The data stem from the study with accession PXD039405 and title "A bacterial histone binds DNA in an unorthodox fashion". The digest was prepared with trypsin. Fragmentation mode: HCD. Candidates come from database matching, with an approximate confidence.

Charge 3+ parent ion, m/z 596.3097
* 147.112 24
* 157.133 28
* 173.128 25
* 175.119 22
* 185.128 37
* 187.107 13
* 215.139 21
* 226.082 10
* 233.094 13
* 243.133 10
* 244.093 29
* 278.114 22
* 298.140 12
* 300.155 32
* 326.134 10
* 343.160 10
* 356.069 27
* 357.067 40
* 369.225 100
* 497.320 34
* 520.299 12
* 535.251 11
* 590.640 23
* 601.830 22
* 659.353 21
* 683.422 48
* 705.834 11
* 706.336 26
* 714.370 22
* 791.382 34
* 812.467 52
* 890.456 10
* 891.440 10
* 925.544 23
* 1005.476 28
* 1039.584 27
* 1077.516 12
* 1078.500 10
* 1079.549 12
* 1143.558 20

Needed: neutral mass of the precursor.
First m/z − 1.00728, then × 3: 1785.907 Da.

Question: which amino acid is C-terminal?
That is arginine (R).

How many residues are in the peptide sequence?
15 residues in total.

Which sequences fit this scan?
QDVQNYNLESVKPPR
Match probability: 99%
Other possibilities: -

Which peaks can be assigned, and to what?
y1 (175.119); y3 (369.225); y4 (497.320); y6 (683.422); y7 (812.467); y8 (925.544); y9 (1039.584); y9++ (520.299); y10++ (601.830); b2 (244.093); b3 (343.160); y12-NH3++ (714.370); b2-H2O (226.082); b3-NH3 (326.134); parent-NH3+++ (590.640); int(SV) (187.107); int(LE-CO) (215.139); int(LE) (243.133); int(NY) (278.114)

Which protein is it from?
Adventurous gliding motility protein U (B9G79_14345, A0A1Z3NB59, Bdellovibrio bacteriovorus), residues 74 to 88.

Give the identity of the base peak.
The peak at m/z 369.225 is y3: the last 3 residues (PPR), charge 1+.